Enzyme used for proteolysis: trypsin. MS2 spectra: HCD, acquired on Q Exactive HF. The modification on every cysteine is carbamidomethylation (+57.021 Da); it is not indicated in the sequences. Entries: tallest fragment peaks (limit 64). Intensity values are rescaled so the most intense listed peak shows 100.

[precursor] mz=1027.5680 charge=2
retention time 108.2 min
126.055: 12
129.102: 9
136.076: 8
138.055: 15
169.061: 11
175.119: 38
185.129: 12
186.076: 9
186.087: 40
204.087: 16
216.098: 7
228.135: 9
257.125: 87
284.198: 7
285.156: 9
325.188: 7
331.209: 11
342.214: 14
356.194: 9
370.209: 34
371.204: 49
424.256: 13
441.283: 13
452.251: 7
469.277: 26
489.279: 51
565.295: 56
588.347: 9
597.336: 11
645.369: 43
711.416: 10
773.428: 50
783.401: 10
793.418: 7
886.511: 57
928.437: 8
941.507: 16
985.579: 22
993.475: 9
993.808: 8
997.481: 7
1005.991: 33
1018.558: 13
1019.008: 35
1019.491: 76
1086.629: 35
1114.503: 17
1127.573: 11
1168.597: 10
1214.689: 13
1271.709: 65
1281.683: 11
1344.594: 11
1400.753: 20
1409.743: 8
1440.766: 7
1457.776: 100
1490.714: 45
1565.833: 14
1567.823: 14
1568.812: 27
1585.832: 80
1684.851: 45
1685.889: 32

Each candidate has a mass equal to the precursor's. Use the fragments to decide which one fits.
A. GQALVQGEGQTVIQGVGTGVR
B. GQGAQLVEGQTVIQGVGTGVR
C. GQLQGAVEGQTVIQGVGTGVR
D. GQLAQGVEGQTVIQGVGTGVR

Choice A, GQALVQGEGQTVIQGVGTGVR.

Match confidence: near certain
Peaks accounted for:
- y15, 1457.776
- b3, 257.125
- y16, 1585.832
- y13, 1271.709
- y9, 886.511
- y5, 489.279
- y8, 773.428
- y7, 645.369
- b2, 186.087
- y1, 175.119
- y11, 1086.629
- b4, 370.209
- y16-NH3, 1568.812
- b5, 469.277
- y10, 985.579
- y14, 1400.753
- y16-H2O, 1567.823
- a4, 342.214
- b16, 1565.833
- prec-H2O²⁺, 1018.558
- a5, 441.283
- y12, 1214.689
- internal AL, 185.129
- b6, 597.336
- b2-NH3, 169.061
- y3, 331.209
- b13, 1281.683
- b8, 783.401
- b12, 1168.597
- internal VQG, 285.156
- y6, 588.347
- internal VQ, 228.135
- b14, 1409.743
- internal GTG, 216.098
- internal ALV, 284.198
- y16²⁺, 793.418
- b5-NH3, 452.251
Further peaks fit a co-eluting peptide: RVDNIITEGEFTDTTTSR [z=2] - b3 371.204, y5 565.295, b6 711.416, y8 928.437, b8 941.507, y10 1114.503, b10 1127.573, y12 1344.594, b13 1490.714